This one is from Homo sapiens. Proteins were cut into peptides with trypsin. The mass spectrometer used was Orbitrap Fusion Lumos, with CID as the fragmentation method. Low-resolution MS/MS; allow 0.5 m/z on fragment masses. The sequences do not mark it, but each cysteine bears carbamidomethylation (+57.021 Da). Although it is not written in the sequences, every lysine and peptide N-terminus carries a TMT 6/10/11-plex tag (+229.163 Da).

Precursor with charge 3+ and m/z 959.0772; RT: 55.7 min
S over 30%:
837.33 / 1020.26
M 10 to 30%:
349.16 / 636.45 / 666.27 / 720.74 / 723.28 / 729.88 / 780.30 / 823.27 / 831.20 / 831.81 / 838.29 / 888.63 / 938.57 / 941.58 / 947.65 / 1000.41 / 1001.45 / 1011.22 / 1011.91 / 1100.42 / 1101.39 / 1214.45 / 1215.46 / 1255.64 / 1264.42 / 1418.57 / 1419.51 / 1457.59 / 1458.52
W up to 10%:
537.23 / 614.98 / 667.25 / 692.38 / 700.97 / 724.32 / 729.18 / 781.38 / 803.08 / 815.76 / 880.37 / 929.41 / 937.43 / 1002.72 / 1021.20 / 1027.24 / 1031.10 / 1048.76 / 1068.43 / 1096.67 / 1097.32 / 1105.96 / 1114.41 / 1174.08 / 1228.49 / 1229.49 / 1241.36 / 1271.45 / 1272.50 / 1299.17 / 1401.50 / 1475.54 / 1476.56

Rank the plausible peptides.
GSYGGGDGGYNGFGGDGGNYGGGPGYSSR
Match confidence: confident, 99%

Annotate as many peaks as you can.
- y3 +SSR, 349.16
- y6 +PGY, 666.27
- y7 +G, 723.28
- y8 +G, 780.30
- y9 +G, 837.33
- y10 +Y, 1000.41
- y11 +N, 1114.41
- y13 +GG, 1228.49
- y13 2+, 614.98
- y15 2+ +GD, 700.97
- y16 +G, 1457.59
- y17 2+ +F, 803.08
- y18 2+ +G, 831.81
- y19 2+ +N, 888.63
- y22 2+ +GGY, 1027.24
- b3 +GSY, 537.23
- b7, 823.27
- b8 +G, 880.37
- b9 +G, 937.43
- b10 +Y, 1100.42
- b11 +N, 1214.45
- b12 +G, 1271.45
- b13 +F, 1418.57
- b14 +G, 1475.54
- b19 2+, 938.57
- b20 2+ +Y, 1020.26
- b26 2+, 1264.42
- y11-NH3, 1097.32
- b13-NH3, 1401.50
- b14-NH3, 1458.52
- b19-H2O 2+, 929.41
- y16 2+ or b14-H2O 2+, 729.18
- y6 isotope, 667.25
- y7 isotope, 724.32
- y8 isotope, 781.38
- y9 isotope, 838.29
- y10 isotope, 1001.45
- b10 isotope, 1101.39
- b11 isotope, 1215.46
- y13 isotope, 1229.49
- b12 isotope, 1272.50
- b13 isotope, 1419.51
- b14 isotope, 1476.56